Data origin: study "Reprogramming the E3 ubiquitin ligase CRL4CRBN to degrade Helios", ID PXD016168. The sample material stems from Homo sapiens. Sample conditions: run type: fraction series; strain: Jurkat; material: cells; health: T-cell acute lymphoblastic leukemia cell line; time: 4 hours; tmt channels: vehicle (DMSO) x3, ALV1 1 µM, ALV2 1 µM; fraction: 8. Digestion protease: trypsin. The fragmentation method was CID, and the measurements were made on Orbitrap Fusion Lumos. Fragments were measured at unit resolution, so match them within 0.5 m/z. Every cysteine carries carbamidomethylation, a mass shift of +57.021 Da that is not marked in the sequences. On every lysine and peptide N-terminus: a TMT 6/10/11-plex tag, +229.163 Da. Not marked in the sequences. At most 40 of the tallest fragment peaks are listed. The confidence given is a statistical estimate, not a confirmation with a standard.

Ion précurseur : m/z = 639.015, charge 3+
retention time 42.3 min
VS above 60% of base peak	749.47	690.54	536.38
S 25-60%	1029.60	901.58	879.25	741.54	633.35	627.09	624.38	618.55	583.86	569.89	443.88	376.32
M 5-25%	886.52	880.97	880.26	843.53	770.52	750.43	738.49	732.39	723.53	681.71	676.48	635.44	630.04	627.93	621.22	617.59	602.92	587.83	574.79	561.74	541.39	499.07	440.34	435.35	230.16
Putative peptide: PITTVCQHNVCK [99%]
Modified residues: only the fixed ones | Share of listed intensity explained: 66% | Bonds covered: 9 of 11 | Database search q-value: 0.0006 | Organism: Homo sapiens | Order not shown by the fragments: P1-I2, T4-V5
Assignments:
- 376.32: y1
- 536.38: y2
- 635.44: y3
- 749.47: y4
- 886.52: y5
- 443.88: y5^2+
- 587.83: y7^2+
- 738.49: y10^2+
- 440.34: b2
- 541.39: b3
- 741.54: b5
- 901.58: b6
- 1029.60: b7
- 583.86: b8^2+
- 690.54: b10^2+
- 770.52: b11^2+
- 732.39: y4-17
- 624.38: b4-18
- 723.53: b5-18
- 633.35: precursor-18^3+
- 750.43: y4 isotope